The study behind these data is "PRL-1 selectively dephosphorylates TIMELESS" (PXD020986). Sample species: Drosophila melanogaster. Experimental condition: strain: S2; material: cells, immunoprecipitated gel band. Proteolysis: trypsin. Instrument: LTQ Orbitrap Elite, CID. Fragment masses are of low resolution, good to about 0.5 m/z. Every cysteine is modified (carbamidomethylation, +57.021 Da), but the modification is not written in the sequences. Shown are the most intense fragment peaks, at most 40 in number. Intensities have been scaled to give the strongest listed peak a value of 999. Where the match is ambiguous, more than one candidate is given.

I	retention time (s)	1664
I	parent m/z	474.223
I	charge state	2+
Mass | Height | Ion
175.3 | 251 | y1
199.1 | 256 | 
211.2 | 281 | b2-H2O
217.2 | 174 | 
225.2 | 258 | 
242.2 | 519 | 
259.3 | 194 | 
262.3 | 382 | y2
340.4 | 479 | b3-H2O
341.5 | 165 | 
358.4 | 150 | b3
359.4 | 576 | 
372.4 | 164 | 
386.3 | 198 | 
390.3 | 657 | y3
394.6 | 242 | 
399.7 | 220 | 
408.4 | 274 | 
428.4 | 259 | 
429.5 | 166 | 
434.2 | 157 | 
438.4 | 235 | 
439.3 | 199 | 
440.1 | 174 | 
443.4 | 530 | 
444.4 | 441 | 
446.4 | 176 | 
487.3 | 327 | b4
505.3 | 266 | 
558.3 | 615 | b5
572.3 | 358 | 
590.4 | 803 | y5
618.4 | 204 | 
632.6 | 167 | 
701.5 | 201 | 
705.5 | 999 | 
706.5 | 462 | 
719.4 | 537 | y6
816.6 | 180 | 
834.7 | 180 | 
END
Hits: {"(+27.99)-ISEEAQSR": "likely", "IS(+27.99)EEAQSR": "long shot"}
Source protein: Period circadian protein (per, P07663); Residues: 515-522; Taxon: Drosophila melanogaster; Neutral mass: 946.431 Da